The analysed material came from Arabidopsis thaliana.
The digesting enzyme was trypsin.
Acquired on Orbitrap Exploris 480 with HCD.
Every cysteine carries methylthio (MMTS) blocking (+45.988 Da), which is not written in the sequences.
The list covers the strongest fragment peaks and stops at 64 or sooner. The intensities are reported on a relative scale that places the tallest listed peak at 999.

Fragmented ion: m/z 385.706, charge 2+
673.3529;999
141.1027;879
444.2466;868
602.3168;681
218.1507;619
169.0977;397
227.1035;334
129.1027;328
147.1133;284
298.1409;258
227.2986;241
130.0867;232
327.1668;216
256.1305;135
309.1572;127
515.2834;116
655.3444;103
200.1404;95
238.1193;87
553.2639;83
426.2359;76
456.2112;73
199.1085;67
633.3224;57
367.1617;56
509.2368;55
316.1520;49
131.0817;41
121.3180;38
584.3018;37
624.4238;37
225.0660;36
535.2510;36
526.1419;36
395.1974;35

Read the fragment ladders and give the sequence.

Precursor (2+) at m/z 385.706: neutral mass 769.397 Da.

y ladder, read from the C-terminal end, beginning with water plus a proton (19.018):
y1 147.1133: +128.0955 = K
y2 218.1507: +71.0374 = A
y4 444.2466: +226.0959 = a gap that may be E + P (this step gives no order)
y5 515.2834: +71.0368 = A
y6 602.3168: +87.0334 = S
y7 673.3529: +71.0361 = A
Mass difference, last y ion to MH+: 97.05 = P

b series, read from the N-terminus, beginning at a proton (1.007):
b2 169.0977: +168.0904 = a gap that may be A + P (this step gives no order)
b3 256.1305: +87.0328 = S
b4 327.1668: +71.0363 = A
b6 553.2639: +226.0971 = a gap that may be E + P (this step gives no order)
Delta mass, final b ion to full peptide (MH+ minus water): 199.13 = a gap that may be A + K (this step gives no order)

Putting the steps together: PASA{226.0971}AK. This is not a full sequence.

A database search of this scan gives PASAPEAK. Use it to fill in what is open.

- PE: calculated 226.095, observed 226.0971
Its calculated mass is 769.397 Da, and the precursor gives 769.397.

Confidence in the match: 0.99
Annotated peaks:
147.1133,y1
218.1507,y2
444.2466,y4
515.2834,y5
602.3168,y6
673.3529,y7
169.0977,b2
256.1305,b3
327.1668,b4
553.2639,b6
129.1027,y1-H2O
130.0867,y1-NH3
200.1404,y2-H2O
426.2359,y4-H2O
584.3018,y6-H2O
655.3444,y7-H2O
238.1193,b3-H2O
309.1572,b4-H2O
535.2510,b6-H2O
141.1027,a2
199.1085,internal PE-CO
227.1035,internal PE
298.1409,internal APE